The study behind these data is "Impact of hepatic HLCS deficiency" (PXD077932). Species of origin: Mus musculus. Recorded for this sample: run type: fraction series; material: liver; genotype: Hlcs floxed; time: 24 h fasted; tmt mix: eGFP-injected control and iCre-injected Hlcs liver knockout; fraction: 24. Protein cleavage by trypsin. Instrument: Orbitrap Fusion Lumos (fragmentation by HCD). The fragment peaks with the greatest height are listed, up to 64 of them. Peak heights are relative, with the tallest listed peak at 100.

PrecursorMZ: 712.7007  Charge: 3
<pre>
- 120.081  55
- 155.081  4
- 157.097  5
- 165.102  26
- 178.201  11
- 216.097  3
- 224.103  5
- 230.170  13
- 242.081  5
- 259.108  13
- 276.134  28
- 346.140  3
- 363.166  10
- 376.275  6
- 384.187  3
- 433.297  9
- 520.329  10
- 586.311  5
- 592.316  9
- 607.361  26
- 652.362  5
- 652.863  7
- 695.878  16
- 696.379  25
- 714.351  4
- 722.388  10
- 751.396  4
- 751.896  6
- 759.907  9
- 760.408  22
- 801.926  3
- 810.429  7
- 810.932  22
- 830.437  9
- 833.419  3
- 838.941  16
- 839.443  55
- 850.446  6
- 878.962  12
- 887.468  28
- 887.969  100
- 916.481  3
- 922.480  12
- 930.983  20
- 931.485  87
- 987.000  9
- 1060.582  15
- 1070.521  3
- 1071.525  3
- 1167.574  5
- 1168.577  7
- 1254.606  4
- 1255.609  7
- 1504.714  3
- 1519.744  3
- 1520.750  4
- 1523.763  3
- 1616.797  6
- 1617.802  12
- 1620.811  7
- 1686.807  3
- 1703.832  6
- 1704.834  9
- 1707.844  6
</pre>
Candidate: FQSPGTQSSRPIQDSSGK(tmt)
Reliability: 0.99
PTMs: a TMT 6/10/11-plex tag on K18
Chemical formula: C87[13C]4H147N26[15N]O32
Precursor error: -0.3 ppm
Cleavages seen: 14 of 17
Protein: Aldehyde dehydrogenase family 16 member A1 (Aldh16a1, Q571I9)
Order not shown by the fragments: F1-Q2, S9-R10, P11-I12
Peak identities:
376.275  y1
433.297  y2
520.329  y3
607.361  y4
722.388  y5
850.446  y6
1060.582  y8
652.362  y10(2+)
695.878  y11(2+)
759.907  y12(2+)
810.429  y13(2+)
838.941  y14(2+)
887.468  y15(2+)
930.983  y16(2+)
276.134  b2
363.166  b3
833.419  y6-17
751.396  y12-17(2+)
878.962  y15-17(2+)
259.108  b2-17
346.140  b3-17
155.081  internal-PG
216.097  internal-QS
384.187  internal-PGTQ
120.081  immonium F
230.170  whole tag
652.863  y10(2+) M+1
696.379  y11(2+) M+1
751.896  y12-17(2+) M+1